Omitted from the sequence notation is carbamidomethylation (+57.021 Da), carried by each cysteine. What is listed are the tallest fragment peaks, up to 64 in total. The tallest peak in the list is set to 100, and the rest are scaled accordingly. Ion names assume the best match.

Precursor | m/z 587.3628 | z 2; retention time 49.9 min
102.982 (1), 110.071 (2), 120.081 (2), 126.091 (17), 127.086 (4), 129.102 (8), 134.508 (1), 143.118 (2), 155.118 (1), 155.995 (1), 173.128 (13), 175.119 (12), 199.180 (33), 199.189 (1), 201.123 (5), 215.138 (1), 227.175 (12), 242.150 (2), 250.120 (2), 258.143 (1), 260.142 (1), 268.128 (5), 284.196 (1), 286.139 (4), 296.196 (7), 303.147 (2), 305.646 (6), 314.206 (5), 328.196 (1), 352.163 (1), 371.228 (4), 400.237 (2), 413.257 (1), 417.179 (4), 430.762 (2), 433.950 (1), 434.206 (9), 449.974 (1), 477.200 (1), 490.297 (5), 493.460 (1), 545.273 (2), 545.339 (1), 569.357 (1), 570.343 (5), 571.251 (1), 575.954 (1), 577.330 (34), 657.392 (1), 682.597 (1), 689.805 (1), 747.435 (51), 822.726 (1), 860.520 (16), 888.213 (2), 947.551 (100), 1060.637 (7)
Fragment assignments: Imm-K(ac)-NH3 126.091; Imm-K(ac) 143.118; internal LS-CO 173.128; y1 175.119; a2 199.180; internal LS 201.123; internal TL 215.138; b2 227.175; internal K[Acetyl]S 258.143; internal IK[Acetyl] 284.196; b3-H2O 296.196; b3 314.206; internal SIK[Acetyl] 371.228; y7++ 430.762; y4 490.297; y5 577.330; y6 747.435; y7 860.520; y8 947.551; y9 1060.637
Leading candidate: ILSIK[Acetyl]STTLR
Estimated probability: 0.99
Modifications: acetylation on K5
Theoretical neutral mass: 1172.7129 Da
Intensity explained: 79%
Bond coverage: 7 of 9
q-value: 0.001
Taxon: Mus musculus
Observed mass: 1172.711 Da
Order not shown by the fragments: T7-L9

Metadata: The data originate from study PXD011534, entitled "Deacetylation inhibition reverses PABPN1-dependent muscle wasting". Source organism: Mus musculus. Sample conditions: genotype: PABPN1 knockdown (shRNA); extract: acetyl-lysine peptide enrichment. The peptides result from digestion with trypsin. Instrument | Q Exactive.